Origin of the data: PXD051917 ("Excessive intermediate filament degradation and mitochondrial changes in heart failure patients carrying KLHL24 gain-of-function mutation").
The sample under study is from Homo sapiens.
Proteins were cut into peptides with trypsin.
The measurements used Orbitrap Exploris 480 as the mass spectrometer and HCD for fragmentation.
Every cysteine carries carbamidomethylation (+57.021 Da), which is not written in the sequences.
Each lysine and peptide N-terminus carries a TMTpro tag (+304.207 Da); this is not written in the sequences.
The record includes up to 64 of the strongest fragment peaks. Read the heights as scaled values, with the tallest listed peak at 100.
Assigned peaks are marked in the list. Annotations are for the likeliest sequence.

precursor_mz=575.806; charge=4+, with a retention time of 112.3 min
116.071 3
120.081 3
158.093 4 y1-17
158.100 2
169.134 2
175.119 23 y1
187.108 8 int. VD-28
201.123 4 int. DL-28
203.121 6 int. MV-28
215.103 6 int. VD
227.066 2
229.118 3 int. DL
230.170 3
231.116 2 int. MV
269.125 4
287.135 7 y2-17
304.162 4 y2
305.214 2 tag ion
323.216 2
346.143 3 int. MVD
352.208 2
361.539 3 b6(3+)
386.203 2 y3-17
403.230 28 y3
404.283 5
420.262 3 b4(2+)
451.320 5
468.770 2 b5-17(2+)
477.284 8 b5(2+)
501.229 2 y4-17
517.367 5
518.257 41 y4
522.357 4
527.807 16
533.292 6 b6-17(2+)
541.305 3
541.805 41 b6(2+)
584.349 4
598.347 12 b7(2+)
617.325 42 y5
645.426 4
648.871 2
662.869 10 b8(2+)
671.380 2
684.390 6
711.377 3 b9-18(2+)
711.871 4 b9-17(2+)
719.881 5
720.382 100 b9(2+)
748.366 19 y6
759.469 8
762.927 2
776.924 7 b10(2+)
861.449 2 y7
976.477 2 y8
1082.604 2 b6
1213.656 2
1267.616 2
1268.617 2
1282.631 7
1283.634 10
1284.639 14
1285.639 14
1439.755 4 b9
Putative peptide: HRLQNEIEDLMVDVER
P(correct): 99%
PTMs: only the fixed ones | Formula: C91[13C]7H163N27[15N]2O32S | Calculated monoisotopic mass: 2299.1915 Da | Bond coverage: 12 of 15